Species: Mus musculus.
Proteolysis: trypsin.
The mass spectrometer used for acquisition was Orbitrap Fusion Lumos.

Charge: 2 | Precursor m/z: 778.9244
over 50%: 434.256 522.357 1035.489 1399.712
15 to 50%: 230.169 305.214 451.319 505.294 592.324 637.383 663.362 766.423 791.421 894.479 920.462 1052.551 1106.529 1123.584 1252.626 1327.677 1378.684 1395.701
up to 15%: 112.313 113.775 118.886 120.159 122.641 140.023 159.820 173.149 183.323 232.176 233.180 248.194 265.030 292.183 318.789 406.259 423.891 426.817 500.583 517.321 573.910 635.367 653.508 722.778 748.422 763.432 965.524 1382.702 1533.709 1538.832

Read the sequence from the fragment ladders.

The precursor has m/z 778.9244 and charge 2+, which gives a neutral mass of 1555.834 Da.

The y ladder begins at 19.018 (water plus a proton) and is read from the C-terminus:
y1 451.319: +432.301 = K(+304.21)
y2 522.357: +71.038 = A
y3 637.383: +115.026 = D
y4 766.423: +129.040 = E
y5 894.479: +128.056 = Q
y6 965.524: +71.045 = A
y7 1052.551: +87.027 = S
y8 1123.584: +71.033 = A
Step from the final y ion to the whole peptide (MH+): 433.26 = E with the terminal +304.21

b series, reading in from the N-terminus, initial value a proton (1.007):
b1 434.256: +433.249 = E with the terminal +304.21
b2 505.294: +71.038 = A
b3 592.324: +87.030 = S
b4 663.362: +71.038 = A
b5 791.421: +128.059 = Q
b6 920.462: +129.041 = E
b7 1035.489: +115.027 = D
b8 1106.529: +71.040 = A
The whole peptide (MH+ - H2O) lies 432.30 above the last b ion, matching K(+304.21)

Peptide match [+304.2071]-EASAQEDAK[+304.2071]; calc. mass 1555.834 Da.

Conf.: 0.99
What each peak is:
305.214 → tag ion
406.259 → a1
434.256 → b1
451.319 → y1
505.294 → b2
522.357 → y2
592.324 → b3
635.367 → a4
637.383 → y3
663.362 → b4
766.423 → y4
791.421 → b5
894.479 → y5
920.462 → b6
965.524 → y6
1035.489 → b7
1052.551 → y7
1106.529 → b8
1123.584 → y8